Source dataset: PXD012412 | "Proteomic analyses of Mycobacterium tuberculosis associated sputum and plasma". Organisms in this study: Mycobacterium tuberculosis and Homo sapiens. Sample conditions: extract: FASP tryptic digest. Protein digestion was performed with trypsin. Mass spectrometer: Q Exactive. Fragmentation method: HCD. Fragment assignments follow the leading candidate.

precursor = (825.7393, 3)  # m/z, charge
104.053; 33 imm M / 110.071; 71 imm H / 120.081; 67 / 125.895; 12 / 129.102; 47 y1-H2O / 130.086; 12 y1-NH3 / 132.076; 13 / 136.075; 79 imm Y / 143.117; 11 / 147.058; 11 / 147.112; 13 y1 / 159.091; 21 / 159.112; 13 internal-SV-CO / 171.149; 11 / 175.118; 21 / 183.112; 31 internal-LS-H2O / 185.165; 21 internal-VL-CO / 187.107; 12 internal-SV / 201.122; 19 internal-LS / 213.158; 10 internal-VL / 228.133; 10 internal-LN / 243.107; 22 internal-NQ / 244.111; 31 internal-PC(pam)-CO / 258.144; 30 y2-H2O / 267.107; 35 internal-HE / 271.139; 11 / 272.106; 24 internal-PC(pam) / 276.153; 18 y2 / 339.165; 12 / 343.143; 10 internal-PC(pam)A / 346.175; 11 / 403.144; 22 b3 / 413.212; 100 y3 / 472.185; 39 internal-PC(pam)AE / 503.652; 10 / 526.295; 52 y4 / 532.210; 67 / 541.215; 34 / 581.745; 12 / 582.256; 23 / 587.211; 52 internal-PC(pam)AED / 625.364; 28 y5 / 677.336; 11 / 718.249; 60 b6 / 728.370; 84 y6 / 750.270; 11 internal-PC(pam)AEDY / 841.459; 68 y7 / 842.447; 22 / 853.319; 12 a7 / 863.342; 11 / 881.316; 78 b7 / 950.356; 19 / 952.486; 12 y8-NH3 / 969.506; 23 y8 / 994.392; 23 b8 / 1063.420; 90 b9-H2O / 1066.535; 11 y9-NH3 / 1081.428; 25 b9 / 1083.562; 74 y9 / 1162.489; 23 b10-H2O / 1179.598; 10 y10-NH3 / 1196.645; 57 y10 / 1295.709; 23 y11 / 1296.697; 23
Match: MPC(pam)AEDYLSVVLNQLCVLHEK (0.65)